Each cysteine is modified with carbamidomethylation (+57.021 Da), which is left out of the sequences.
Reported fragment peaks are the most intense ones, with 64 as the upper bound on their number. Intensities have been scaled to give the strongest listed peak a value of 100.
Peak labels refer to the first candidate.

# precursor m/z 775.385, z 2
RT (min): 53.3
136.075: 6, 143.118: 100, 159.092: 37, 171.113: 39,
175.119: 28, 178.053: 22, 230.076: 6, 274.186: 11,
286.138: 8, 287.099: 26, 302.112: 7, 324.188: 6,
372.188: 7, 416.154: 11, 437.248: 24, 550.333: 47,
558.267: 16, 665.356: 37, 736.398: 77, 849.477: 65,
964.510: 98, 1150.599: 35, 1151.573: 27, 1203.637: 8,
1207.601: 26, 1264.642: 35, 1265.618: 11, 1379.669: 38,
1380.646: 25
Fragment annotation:
immonium Y: 136.08
a2: 143.12
immonium W: 159.09
b2: 171.11
y1: 175.12
internal DGG: 230.08
y2: 274.19
b3: 286.14
internal WD: 302.11
internal DGGW: 416.15
y3: 437.25
y4: 550.33
y5: 665.36
y6: 736.40
y7: 849.48
y8: 964.51
y9: 1150.60
y10: 1207.60
y11: 1264.64
y12: 1379.67
Best hit: GIDGGWDLADIYVR, probability 0.99
Explained intensity: 83%
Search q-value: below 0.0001
Organism: Amycolatopsis mediterranei
Observed mass: 1548.755 Da

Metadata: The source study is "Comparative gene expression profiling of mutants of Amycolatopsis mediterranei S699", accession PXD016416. In terms of species, the sample is from Amycolatopsis mediterranei S699. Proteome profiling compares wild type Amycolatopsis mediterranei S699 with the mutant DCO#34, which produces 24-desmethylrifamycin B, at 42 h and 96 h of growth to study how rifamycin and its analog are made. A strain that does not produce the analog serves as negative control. Sample details: material: cells. Digested with trypsin. Spectra from Q Exactive.